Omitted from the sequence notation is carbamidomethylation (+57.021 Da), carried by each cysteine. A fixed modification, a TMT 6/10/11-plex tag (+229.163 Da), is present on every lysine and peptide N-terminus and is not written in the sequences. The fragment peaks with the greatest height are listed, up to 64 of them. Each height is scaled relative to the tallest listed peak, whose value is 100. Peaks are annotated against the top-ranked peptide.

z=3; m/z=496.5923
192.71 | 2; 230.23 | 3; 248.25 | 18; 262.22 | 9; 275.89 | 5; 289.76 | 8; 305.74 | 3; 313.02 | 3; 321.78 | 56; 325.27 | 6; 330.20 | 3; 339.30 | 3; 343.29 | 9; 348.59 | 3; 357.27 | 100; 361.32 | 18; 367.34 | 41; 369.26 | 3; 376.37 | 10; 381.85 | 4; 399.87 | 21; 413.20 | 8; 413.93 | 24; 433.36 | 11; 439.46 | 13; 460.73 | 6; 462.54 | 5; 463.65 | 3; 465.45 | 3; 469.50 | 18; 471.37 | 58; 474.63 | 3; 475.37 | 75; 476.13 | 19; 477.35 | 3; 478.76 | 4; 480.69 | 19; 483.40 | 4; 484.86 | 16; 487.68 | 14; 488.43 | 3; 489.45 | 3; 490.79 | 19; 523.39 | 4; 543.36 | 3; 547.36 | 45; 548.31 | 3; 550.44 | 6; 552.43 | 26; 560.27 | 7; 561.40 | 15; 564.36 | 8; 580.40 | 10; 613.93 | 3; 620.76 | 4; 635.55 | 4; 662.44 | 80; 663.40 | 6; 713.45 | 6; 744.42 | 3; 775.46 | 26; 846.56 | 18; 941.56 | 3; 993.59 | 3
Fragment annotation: 262.22 is y2 +SR, 361.32 is y3 +V, 547.36 is y4 +W, 662.44 is y5 +D, 775.46 is y6 +L, 846.56 is y7 +A, 993.59 is y8 +M(ox), 561.40 is y9^2 +Q, 367.34 is b1 +H, 248.25 is b2^2 +Q, 321.78 is b3^2 +M(ox), 713.45 is b4 +A, 357.27 is b4^2, 413.93 is b5^2 +L, 941.56 is b6 +D, 471.37 is b6^2, 564.36 is b7^2 +W, 613.93 is b8^2 +V, 343.29 is y3-18, 552.43 is y9-18^2, 339.30 is a1, 490.79 is prec-18^3, 548.31 is y4 13C, 663.40 is y5 13C
Ranked matches:
- HQM(ox)ALDWVSR	99%
Modifications: oxidation on M3; Elemental formula: C62[13C]4H103N18[15N]O18S; Source protein: LIX1-like protein (LIX1L, Q8IVB5); Location: 274-283; Residues the ladder does not order: S9-R10

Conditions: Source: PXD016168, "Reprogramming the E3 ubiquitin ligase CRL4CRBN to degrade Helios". The specimen is from Homo sapiens. Sample conditions: run type: fraction series; strain: Jurkat; material: cells; health: T-cell acute lymphoblastic leukemia cell line; time: 4 hours; tmt channels: vehicle (DMSO) x3, ALV1 1 µM, ALV2 1 µM; fraction: 11. Peptides were generated by digestion with trypsin. How were the spectra acquired? On Orbitrap Fusion Lumos, using CID. MS2 resolution: low (0.5 m/z tolerance).